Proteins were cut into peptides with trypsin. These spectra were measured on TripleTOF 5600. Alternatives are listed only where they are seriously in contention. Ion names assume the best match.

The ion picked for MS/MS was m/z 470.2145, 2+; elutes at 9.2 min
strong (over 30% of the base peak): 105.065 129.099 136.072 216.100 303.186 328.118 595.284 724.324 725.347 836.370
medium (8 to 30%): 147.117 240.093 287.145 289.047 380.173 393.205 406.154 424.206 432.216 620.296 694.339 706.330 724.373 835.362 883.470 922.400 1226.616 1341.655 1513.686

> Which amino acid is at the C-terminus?
The residue is arginine (R).

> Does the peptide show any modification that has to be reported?
No modification to report.

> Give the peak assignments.
216.100 b(2)+, 328.118 b(3)-NH3+, 432.216 y(3)+, 595.284 y(4)+, 724.324 y(5)+, 835.362 y(6)-NH3+

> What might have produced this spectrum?
1) SQEYEQR (high)